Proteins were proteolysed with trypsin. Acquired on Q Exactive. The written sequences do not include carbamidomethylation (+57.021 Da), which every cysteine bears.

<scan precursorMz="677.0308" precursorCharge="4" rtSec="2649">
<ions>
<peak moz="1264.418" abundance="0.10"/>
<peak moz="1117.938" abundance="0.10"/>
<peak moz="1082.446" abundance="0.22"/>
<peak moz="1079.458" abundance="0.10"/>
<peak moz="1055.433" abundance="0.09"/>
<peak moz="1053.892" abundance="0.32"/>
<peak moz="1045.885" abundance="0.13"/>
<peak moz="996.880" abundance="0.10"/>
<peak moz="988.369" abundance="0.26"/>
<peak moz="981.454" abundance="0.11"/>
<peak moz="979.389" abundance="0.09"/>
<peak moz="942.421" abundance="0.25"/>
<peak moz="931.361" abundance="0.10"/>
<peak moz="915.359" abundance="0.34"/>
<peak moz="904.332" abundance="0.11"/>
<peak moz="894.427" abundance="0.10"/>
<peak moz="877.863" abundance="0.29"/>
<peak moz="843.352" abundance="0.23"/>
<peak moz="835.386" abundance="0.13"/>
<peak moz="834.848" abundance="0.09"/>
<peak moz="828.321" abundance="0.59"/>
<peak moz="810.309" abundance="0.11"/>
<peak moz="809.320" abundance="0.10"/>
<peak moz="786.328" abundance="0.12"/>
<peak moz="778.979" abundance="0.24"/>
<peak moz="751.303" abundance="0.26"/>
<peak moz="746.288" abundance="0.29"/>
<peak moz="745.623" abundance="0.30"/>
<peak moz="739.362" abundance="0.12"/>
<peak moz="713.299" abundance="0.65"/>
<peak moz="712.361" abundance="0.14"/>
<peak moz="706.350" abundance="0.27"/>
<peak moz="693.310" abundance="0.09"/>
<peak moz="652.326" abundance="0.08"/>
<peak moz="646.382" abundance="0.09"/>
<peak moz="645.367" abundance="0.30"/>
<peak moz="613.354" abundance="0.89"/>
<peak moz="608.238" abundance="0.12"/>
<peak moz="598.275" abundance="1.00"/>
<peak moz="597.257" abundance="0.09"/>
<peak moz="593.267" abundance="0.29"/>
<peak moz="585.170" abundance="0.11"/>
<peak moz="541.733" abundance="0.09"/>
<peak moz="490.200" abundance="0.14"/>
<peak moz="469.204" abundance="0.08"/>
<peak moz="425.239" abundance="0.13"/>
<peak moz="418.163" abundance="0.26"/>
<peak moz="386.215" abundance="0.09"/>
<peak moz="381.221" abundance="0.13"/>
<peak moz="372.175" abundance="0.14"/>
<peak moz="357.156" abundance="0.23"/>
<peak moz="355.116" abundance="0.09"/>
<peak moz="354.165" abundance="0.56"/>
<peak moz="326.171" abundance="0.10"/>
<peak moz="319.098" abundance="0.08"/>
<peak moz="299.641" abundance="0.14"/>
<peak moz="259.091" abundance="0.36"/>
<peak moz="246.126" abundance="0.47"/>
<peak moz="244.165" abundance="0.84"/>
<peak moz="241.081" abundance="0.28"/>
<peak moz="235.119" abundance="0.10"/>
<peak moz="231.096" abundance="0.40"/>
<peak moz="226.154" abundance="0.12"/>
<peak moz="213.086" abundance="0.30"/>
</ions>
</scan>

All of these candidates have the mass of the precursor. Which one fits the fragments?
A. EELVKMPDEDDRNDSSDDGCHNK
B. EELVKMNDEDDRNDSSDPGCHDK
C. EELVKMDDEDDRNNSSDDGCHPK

C, that is, EELVKMDDEDDRNNSSDDGCHPK.

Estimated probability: 99%
Explained peaks: 244.17: y2, 381.22: y3, 598.28: y5, 299.64: y5++, 713.30: y6, 357.16: y6++, 828.32: y7, 915.36: y8, 751.30: y13++, 988.37: y17++, 1053.89: y18++, 1117.94: y19++, 745.62: y19+++, 259.09: b2, 372.18: b3, 226.15: y2-H2O, 810.31: y7-H2O, 241.08: b2-H2O, 354.17: b3-H2O, 712.36: b6-H2O, 942.42: b8-H2O, 786.33: b13-H2O++, 843.35: b14-H2O++, 231.10: a2, 235.12: internal-HP, 355.12: internal-GCH